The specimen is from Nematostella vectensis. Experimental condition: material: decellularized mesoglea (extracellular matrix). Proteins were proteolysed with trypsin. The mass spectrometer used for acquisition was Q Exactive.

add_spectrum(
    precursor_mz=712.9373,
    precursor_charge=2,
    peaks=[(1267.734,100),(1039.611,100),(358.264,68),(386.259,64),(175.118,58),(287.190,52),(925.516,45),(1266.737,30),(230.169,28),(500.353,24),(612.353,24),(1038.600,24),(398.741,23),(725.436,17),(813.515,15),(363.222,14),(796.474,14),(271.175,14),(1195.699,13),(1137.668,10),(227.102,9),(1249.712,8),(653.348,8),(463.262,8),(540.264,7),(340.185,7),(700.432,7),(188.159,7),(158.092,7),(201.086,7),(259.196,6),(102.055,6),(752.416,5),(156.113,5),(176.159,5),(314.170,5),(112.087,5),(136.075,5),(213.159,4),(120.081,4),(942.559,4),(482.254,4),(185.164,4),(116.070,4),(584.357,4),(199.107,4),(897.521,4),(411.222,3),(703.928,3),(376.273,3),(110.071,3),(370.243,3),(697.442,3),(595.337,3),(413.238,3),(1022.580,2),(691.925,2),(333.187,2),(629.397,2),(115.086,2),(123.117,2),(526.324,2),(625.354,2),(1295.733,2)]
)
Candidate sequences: {"[TMT6plex]-GVPEIAELVLR": "99%"}
Error: -0.1 ppm
Intensity explained: 72%
Cleavages seen: 10 of 10
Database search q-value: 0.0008
Species: Nematostella vectensis
Observed mass: 1423.860 Da
Order taken from the database: none
Explained peaks: 1039.611 [y9], 358.264 [a2], 386.259 [b2], 175.118 [y1], 287.190 [b1], 925.516 [b7], 230.169 [tag ion], 500.353 [y4], 612.353 [b4], 1038.600 [b8], 725.436 [b5], 813.515 [y7], 796.474 [b6], 271.175 [y2-17], 1137.668 [b9], 227.102 [int. PE], 653.348 [int. PEIAEL], 540.264 [int. PEIAE], 340.185 [int. PEI], 700.432 [y6], 158.092 [y1-17], 201.086 [int. AE], 259.196 [a1], 102.055 [Imm-E], 314.170 [int. EIA], 112.087 [Imm-R-17], 213.159 [int. LV], 942.559 [y8], 185.164 [int. LV-28], 584.357 [a4], 199.107 [int. PE-28], 897.521 [a7], 411.222 [int. PEIA], 703.928 [p-18^2], 370.243 [y3-17], 697.442 [a5], 413.238 [int. AELV], 1022.580 [y9-17], 629.397 [y5]